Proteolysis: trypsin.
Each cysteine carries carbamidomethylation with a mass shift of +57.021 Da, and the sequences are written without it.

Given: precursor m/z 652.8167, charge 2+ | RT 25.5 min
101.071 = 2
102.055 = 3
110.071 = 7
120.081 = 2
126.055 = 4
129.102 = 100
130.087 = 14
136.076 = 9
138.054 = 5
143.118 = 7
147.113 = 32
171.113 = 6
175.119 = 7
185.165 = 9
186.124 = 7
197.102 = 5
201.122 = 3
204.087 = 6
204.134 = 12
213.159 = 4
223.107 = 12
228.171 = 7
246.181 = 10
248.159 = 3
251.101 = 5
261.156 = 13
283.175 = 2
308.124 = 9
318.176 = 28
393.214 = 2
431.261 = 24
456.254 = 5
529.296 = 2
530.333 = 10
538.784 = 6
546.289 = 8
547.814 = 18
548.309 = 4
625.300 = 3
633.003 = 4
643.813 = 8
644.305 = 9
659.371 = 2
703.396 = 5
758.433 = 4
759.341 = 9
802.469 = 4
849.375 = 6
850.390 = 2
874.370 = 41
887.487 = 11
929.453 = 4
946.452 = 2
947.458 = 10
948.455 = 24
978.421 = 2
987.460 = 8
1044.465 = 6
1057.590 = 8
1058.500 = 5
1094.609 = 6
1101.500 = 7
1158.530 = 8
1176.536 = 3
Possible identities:
1. GRIEGMDDIGGGK [low]
2. GRIEGMDDLGGGK [low]
Neutral mass: 1303.619 Da
Labelled peaks, assuming the first:
147.113,y1
204.134,y2
261.156,y3
318.176,y4
431.261,y5
546.289,y6
849.375,y9
978.421,y10
456.254,b4
759.341,b7
874.370,b8
987.460,b9
1044.465,b10
1101.500,b11
1158.530,b12
129.102,y1-H2O
130.087,y1-NH3
186.124,y2-H2O
197.102,b2-NH3
643.813,parent-H2O++
644.305,parent-NH3++
102.055,immonium E